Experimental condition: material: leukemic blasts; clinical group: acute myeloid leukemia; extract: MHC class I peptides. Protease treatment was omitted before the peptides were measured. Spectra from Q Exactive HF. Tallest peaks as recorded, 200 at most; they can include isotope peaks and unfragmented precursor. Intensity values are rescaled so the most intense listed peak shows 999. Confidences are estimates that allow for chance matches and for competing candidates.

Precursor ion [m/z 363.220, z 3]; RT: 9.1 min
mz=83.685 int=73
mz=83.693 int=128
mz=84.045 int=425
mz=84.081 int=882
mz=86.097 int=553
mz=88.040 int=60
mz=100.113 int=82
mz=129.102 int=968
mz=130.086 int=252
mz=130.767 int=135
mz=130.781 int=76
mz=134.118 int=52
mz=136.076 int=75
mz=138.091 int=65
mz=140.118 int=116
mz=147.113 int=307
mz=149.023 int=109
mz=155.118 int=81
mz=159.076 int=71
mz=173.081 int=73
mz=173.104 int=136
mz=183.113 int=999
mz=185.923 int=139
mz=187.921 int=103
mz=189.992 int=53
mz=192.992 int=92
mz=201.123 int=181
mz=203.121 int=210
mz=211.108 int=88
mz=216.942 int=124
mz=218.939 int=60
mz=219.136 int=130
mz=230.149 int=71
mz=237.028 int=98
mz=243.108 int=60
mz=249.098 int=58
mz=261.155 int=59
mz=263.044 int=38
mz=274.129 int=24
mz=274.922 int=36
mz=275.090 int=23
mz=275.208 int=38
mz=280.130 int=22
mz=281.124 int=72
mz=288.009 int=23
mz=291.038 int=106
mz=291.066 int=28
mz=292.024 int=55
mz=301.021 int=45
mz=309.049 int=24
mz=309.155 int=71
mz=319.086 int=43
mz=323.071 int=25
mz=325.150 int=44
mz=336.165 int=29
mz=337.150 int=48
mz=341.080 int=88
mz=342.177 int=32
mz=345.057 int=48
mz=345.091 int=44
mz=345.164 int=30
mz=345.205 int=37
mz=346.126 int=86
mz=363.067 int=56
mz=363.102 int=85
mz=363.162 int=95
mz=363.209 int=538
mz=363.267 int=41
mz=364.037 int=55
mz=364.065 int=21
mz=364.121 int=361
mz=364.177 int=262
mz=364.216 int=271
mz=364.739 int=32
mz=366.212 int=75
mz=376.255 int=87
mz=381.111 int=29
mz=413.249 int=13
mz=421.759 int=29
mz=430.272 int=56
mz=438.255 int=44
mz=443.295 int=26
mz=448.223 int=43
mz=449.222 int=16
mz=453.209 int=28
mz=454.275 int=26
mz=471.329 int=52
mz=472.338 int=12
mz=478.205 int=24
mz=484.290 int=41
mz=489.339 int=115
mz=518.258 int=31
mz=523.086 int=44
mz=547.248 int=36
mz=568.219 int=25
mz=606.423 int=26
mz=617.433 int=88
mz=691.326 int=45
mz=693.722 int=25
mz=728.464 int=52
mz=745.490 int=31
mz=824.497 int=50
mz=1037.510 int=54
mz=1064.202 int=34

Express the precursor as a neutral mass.
Taking the proton mass 1.00728 off the m/z and then multiplying by 3 gives 1086.638 Da.

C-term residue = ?
K (lysine).

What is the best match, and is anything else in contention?
  EVNQKLTKK (confidence 0.99)

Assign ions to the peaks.
imm. E-H2O 84.045 | imm. K-NH3 84.081 | imm. L/I 86.097 | y1-H2O 129.102 | y1-NH3 130.086 | y1 147.113 | a2 201.123 | b2-H2O 211.108 | y2 275.208 | b3-H2O 325.150 | int. VNQ 342.177 | y3 376.255 | y7-NH3^2+ 421.759 | y7^2+ 430.272 | b4-H2O 453.209 | y4-H2O 471.329 | int. NQKL 484.290 | y4 489.339 | y5 617.433 | y6-NH3 728.464 | y6 745.490